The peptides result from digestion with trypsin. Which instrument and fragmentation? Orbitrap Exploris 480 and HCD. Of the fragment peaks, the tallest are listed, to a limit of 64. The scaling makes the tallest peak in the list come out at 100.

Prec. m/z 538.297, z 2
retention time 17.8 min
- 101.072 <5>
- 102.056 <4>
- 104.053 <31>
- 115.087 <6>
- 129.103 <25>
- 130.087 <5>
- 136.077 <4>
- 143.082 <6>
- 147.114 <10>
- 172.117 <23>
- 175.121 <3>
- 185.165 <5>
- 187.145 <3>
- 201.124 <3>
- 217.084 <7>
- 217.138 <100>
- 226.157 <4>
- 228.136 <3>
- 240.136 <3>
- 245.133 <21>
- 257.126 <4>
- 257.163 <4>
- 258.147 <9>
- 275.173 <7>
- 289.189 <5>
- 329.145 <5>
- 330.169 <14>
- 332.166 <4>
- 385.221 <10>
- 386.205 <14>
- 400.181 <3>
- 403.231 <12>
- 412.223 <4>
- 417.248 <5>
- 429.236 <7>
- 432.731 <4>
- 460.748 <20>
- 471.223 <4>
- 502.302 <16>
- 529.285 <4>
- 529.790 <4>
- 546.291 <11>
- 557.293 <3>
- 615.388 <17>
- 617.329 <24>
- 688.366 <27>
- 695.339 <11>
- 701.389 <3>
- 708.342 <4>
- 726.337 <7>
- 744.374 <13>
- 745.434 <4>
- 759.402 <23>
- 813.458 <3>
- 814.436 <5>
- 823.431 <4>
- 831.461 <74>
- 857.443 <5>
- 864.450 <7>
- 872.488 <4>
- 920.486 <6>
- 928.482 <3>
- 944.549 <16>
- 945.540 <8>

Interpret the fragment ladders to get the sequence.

The 2+ precursor ion, m/z 538.297, has neutral mass 1074.579 Da.

Reading from the C-terminal end, the y series starts at water plus a proton (19.018):
y1 147.114: +128.096 = K
y2 275.173: +128.059 = Q
y3 403.231: +128.058 = Q
y4 502.302: +99.071 = V
y5 615.388: +113.086 = L/I
y7 831.461: +216.073 = perhaps D + T, or E + S (order unknown)
y8 944.549: +113.088 = L/I
From the last y ion to the whole peptide (MH+): 131.04 = M

For the b series, read from the N-terminus and start from a proton (1.007):
b2 245.133: +244.126 = perhaps F + P, or L/I + M (order unknown)
b3 332.166: +87.033 = S

From b 332.166, y 615.388 and the neutral mass: 129.04 = E

The peptide comes out as MLSELVQQK, calculated mass 1074.574 Da. Telling L from I takes more than these masses.

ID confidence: near certain, 99%
Matched peaks: 101.072 is immonium Q, 102.056 is immonium E, 104.053 is immonium M, 129.103 is y(1)-H2O, 130.087 is y(1)-NH3, 147.114 is y(1), 201.124 is internal LS, 217.084 is internal SE, 217.138 is a(2), 228.136 is internal VQ, 245.133 is b(2), 257.126 is internal QQ, 257.163 is y(2)-H2O, 258.147 is y(2)-NH3, 275.173 is y(2), 330.169 is internal LSE, 332.166 is b(3), 385.221 is y(3)-H2O, 386.205 is y(3)-NH3, 403.231 is y(3), 429.236 is internal SELV, 502.302 is y(4), 529.790 is p-NH3^2, 615.388 is y(5), 813.458 is y(7)-H2O, 814.436 is y(7)-NH3, 831.461 is y(7), 944.549 is y(8)
Likely also present: EKAQESALAAAEQAAK, charge 3, m/z 539.28; its peaks: 289.189 is y(3), 417.248 is y(4), 546.291 is y(5), 617.329 is y(6), 688.366 is y(7), 759.402 is y(8), 857.443 is b(8), 872.488 is y(9), 928.482 is b(9)